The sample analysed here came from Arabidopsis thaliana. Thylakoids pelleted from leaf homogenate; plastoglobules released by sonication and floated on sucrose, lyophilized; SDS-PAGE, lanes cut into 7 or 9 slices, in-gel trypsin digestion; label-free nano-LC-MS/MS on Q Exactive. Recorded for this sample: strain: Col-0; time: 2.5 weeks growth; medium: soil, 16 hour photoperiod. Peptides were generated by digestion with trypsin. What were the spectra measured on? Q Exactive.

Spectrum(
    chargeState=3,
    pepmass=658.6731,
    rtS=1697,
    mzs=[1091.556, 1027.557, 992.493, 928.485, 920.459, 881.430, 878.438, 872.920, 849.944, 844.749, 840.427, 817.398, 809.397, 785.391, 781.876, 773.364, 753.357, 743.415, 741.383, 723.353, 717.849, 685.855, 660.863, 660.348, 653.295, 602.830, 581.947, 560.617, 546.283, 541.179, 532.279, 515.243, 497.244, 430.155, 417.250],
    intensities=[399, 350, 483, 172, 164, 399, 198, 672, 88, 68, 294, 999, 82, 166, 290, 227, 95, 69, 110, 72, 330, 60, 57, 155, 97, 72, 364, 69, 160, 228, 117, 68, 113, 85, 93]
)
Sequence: VLQAQDDIVNAM(+15.99)KDQAAK
Assignment confidence: firm, 99%
Modifications: oxidation on M12 | Calculated mass: 1972.9888 Da | Precursor mass error: +4.4 ppm | Intensity explained: 72% | Backbone bonds with an ion: 11 of 17 | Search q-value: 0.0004 | Neutral mass: 1972.997 Da
Peak annotations: 817.398 = y15^2, 872.920 = y16-NH3^2, 992.493 = y9, 881.430 = y16^2, 1091.556 = y10, 1027.557 = y10-CH4SO, 717.849 = y13^2, 781.876 = y14^2, 773.364 = y14-NH3^2, 878.438 = y8, 928.485 = y9-CH4SO, 546.283 = y10^2, 660.348 = y12^2, 532.279 = y5, 753.357 = b7-NH3, 417.250 = y4, 602.830 = y11^2, 515.243 = y5-NH3, 685.855 = y13-CH4SO^2